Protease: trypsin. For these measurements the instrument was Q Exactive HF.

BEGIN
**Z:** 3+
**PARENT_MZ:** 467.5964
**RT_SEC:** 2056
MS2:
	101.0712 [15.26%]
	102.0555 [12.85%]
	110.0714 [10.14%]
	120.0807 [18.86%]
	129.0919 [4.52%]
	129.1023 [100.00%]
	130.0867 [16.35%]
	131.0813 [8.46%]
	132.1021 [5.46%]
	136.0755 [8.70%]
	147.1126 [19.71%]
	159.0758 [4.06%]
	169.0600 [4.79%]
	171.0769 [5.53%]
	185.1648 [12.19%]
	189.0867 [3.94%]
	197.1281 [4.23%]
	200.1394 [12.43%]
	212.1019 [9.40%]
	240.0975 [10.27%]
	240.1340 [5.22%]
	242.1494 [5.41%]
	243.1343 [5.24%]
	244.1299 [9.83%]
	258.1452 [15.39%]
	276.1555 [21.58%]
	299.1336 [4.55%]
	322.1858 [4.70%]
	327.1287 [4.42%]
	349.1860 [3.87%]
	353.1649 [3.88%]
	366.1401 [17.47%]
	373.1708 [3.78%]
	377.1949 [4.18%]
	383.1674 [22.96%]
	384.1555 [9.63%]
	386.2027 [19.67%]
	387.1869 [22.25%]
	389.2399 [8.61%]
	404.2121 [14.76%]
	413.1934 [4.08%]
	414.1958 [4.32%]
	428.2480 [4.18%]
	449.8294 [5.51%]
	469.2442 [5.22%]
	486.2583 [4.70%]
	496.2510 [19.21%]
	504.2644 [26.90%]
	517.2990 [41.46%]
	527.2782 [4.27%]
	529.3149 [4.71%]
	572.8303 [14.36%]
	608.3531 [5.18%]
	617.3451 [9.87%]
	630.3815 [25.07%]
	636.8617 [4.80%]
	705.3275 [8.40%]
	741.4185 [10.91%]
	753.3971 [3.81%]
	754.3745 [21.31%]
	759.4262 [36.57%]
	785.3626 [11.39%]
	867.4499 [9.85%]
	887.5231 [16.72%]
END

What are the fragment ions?
147.1126  y(1)
276.1555  y(2)
404.2121  y(3)
517.2990  y(4)
630.3815  y(5)
759.4262  y(6)
887.5231  y(7)
529.3149  y(9)^2+
572.8303  y(10)^2+
608.3531  y(11)^2+
636.8617  y(12)^2+
386.2027  b(8)^2+
129.1023  y(1)-H2O
130.0867  y(1)-NH3
258.1452  y(2)-H2O
387.1869  y(3)-NH3
741.4185  y(6)-H2O
169.0600  b(2)-NH3
240.0975  b(3)-NH3
327.1287  b(4)-NH3
383.1674  b(5)-H2O
384.1555  b(5)-NH3
496.2510  b(6)-H2O
753.3971  b(8)-H2O
754.3745  b(8)-NH3
377.1949  b(8)-H2O^2+
867.4499  b(9)-NH3
101.0712  a(1)
131.0813  int. AS-CO
159.0758  int. AS
242.1494  int. IQ
243.1343  int. EI
428.2480  int. GIKE
102.0555  imm E

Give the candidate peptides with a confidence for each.
1) QGASGIKEIIQEK	high, 99%

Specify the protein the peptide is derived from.
Vitamin K-dependent protein S (PROS1, P07225), residues 458 to 470.

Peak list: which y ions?
y1, y2, y3, y4, y5, y6, y7, y9, y10, y11 and y12.

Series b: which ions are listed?
b8.

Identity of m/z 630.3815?
Peak m/z 630.3815 -> y(5): the last 5 residues (IIQEK), charge 1+.